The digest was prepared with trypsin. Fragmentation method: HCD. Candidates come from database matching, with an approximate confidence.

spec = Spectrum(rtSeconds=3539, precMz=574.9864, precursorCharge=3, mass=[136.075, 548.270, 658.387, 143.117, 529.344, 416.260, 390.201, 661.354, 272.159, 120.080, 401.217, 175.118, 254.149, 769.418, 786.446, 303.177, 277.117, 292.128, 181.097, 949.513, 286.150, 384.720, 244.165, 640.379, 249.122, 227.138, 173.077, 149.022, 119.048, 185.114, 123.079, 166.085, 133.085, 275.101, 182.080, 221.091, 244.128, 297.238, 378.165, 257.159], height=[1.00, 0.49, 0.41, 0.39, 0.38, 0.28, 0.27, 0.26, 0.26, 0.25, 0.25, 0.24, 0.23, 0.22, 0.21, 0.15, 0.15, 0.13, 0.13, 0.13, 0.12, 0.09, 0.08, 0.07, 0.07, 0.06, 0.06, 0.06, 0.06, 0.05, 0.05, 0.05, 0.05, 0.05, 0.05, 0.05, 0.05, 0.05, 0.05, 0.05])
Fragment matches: y1 at 175.118, y2 at 303.177, y3 at 416.260, y4 at 529.344, y5 at 658.387, y6 at 786.446, y7 at 949.513, b2 at 272.159, b4 at 548.270, b5 at 661.354, y2-17 at 286.150, y5-18 at 640.379, y6-17 at 769.418, y6-18(2+) at 384.720, b2-18 at 254.149, b3-18 at 401.217, a1 at 143.117, a2 at 244.165, int TF at 249.122, int FE at 277.117, int YQ at 292.128, int TFE at 378.165, int FEL at 390.201, immonium F at 120.080, immonium Y at 136.075
Top hit: (+57.02)-ITFELIYQELLQR
Confidence in the match: favoured
Next best: none found